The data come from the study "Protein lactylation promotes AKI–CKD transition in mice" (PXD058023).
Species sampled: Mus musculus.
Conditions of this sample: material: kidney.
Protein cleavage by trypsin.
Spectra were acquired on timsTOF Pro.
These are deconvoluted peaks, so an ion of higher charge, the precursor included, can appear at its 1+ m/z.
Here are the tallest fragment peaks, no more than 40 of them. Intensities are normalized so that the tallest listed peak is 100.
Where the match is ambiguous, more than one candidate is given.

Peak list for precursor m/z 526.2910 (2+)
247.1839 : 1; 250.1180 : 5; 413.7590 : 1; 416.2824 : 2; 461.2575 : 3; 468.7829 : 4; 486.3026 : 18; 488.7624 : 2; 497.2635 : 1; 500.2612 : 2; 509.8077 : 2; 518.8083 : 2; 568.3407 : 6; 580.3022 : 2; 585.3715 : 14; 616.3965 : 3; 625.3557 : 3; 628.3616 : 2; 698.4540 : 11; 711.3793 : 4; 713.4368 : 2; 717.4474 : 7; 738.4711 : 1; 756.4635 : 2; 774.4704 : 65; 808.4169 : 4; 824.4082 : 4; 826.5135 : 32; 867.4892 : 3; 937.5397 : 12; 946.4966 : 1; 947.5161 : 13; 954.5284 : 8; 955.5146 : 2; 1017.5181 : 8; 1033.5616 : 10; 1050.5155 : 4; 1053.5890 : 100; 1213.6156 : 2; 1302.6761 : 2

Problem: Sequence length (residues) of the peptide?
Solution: 9 amino acid residues.

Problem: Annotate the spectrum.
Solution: 416.2824 y4, 616.3965 y5 +K[+72.0211], 717.4474 y6 +T, 774.4704 y7 +G, 937.5397 y8 +Y, 756.4635 y7-H2O, 250.1180 a2

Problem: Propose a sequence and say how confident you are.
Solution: NYGTK[+72.0211]LGVK
Estimated confidence: 85%
Close rivals: another sequence or form (prob. 15%)

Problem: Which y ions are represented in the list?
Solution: y4, y5, y6, y7 and y8.